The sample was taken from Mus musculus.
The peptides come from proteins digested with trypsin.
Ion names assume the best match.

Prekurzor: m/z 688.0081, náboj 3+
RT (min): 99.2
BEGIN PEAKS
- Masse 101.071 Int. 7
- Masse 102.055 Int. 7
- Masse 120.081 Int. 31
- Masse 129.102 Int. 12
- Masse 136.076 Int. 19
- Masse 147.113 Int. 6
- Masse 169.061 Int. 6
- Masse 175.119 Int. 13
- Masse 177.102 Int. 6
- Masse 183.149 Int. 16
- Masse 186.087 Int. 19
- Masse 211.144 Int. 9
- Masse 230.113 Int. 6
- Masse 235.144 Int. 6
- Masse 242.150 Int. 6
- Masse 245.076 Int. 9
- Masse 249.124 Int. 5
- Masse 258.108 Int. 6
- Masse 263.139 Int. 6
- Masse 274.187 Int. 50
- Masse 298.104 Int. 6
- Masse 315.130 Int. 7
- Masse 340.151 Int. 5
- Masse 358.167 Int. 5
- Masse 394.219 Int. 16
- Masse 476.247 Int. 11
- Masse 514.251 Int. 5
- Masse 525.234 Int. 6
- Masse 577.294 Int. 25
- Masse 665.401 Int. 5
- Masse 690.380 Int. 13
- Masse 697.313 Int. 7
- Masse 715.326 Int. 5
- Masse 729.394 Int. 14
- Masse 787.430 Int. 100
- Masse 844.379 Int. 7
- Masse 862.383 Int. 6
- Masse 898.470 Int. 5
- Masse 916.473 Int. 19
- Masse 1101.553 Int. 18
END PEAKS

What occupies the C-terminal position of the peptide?
It is arginine (R).

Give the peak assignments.
787.430 y7 | 274.187 y2 | 120.081 immonium F | 577.294 y5 | 186.087 int(QG) | 916.473 y8 | 1101.553 y10 | 183.149 int(PL-CO) | 394.219 y7++ | 175.119 y1 | 690.380 y6 | 476.247 y4 | 245.076 b2 | 211.144 int(PL) | 315.130 int(GQE) | 102.055 a1 | 697.313 b7-H2O | 844.379 b8-H2O | 101.071 immonium Q | 242.150 int(LQ) | 525.234 b5-H2O | 230.113 y4-NH3++ | 258.108 int(QE) | 514.251 y9-NH3++ | 340.151 b3-H2O | 715.326 b7 | 249.124 int(TF) | 898.470 y8-H2O

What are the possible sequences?
EDLQGATFVGQEPLTSDVR (confidence 0.99)

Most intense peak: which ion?
What appears at m/z 787.430 is y7, namely the last 7 residues (PLTSDVR), charge 1+.